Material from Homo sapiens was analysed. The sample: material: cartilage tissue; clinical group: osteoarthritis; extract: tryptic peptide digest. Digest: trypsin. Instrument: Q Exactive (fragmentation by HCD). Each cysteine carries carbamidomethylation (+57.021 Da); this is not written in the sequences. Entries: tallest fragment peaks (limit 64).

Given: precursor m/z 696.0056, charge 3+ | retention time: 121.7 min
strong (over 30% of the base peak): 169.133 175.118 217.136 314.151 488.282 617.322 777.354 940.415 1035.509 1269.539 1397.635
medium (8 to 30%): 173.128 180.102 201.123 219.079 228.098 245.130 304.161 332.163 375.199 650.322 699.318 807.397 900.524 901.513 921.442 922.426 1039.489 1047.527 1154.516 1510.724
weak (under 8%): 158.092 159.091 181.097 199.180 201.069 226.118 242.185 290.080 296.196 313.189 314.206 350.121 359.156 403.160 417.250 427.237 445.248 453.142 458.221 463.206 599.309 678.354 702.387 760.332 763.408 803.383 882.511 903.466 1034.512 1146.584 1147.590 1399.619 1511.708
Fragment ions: 175.118: y1+; 304.161: y2+; 375.199: y3+; 488.282: y4+; 617.322: y5+; 777.354: y6+; 940.415: y7+; 1039.489: y8+; 1154.516: y9+; 1269.539: y10+; 1397.635: y11+; 699.318: y11++; 1510.724: y12+; 921.442: y15++; 245.130: b2+; 463.206: b4+; 1047.527: b9+; 1146.584: b10+; 158.092: y1-NH3+; 599.309: y5-H2O+; 760.332: y6-NH3+; 217.136: a2+; 173.128: internal SL-CO; 201.069: internal MS-H2O; 201.123: internal SL; 219.079: internal MS; 242.185: internal LK; 290.080: internal CE; 296.196: internal SLL-H2O; 314.151: internal MSL-H2O; 314.206: internal SLL; 332.163: internal MSL; 350.121: internal MMS; 359.156: internal KDD; 445.248: internal MSLL; 453.142: internal YCE; 458.221: internal KDDV; 1147.590: b10+ isotope
Plausible peptides:
#1 LMMSLLKDDVYCELAER (strong, 90%)
#2 LMSMLLKDDVYCELAER (very weak, 5%)
The peaks leave doubt about the order of one residue pair.
Molecular formula: C89H148N22O29S3
Calculated monoisotopic mass: 2084.9945 Da
Precursor error: +0.2 ppm
Share of listed intensity explained: 70%
Backbone bonds with an ion: 14 of 16
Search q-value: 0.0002
Source protein: Coiled-coil domain-containing protein 80 (CCDC80, Q76M96)
Organism: Homo sapiens
Observed mass: 2084.995 Da
Order not shown by the fragments: L1-M2, M3-S4